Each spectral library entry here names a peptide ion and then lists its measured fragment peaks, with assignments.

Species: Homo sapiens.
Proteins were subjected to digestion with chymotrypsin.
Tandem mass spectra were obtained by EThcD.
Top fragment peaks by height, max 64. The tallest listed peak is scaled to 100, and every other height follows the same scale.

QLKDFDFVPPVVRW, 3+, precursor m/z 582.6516
<peaks>
142.505, 3
148.508, 19
148.920, 4
157.904, 4
178.310, 5
178.314, 24
178.320, 100
213.171, 5
223.087, 5
227.902, 5
228.362, 5
240.476, 4
262.706, 5
301.190, 10
327.625, 5
359.522, 5
377.224, 43 = y6++
387.271, 45 = c3+
497.257, 8 = b8++
502.299, 27 = c4+
550.049, 5
562.524, 5
647.934, 5
649.366, 33 = c5+
748.893, 6
753.440, 29 = y6+
758.435, 10
764.393, 18 = c6+
779.940, 21 = c13++
836.491, 10 = z7+
837.449, 8
843.966, 33
911.459, 10 = c7+
939.731, 6
966.517, 14
983.557, 19 = z8+
993.503, 27 = b8+
1098.586, 26 = z9+
1114.606, 6 = y9+
1157.546, 6
1165.623, 6
1245.650, 24 = z10+
1303.702, 12 = c11+
1360.677, 57 = z11+
1402.771, 31 = c12+
1488.774, 8 = z12+
1516.865, 7
1559.874, 17
1687.925, 19
</peaks>
Chance of being right: 99%

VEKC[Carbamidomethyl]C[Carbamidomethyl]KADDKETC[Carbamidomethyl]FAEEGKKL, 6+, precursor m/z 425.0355
<peaks>
178.319, 100
188.116, 28
246.145, 11 = c2+
250.166, 55
314.687, 26
347.655, 12 = c5++
372.273, 22 = z3+
374.240, 35 = c3+
411.702, 60 = c6++
417.866, 39 = c10+++
418.604, 43
447.221, 23 = c7++
460.881, 33 = c11+++
461.257, 11 = y8++
463.978, 14
473.889, 12
475.574, 13
481.486, 22
481.736, 26
487.228, 26
487.428, 21
487.629, 15
488.261, 42
494.563, 27 = c12+++
513.582, 12 = z13+++
513.917, 14 = z13+++ M+1
521.493, 30
521.744, 27
534.271, 39 = c4+
541.773, 11
544.485, 14
544.987, 21
551.924, 15 = z14+++
558.338, 21 = z5+
562.248, 33 = c9++
575.603, 60 = z15+++
576.510, 31
576.760, 42
583.786, 29 = z10++
594.527, 12
608.285, 16
608.535, 23
608.784, 27
618.301, 18 = z16+++
618.787, 10
620.608, 23 = c15+++
622.298, 11
622.544, 23
641.644, 12
648.307, 56 = z11++
663.623, 37 = c16+++
687.382, 12 = z6+
690.819, 11 = c11++
694.302, 17 = c5+
695.321, 11
697.153, 24
706.637, 14 = c17+++
713.359, 11
716.345, 14
725.644, 21 = c18+++
737.159, 27
749.672, 11
770.371, 14
863.403, 14
</peaks>
Chance of being right: 99%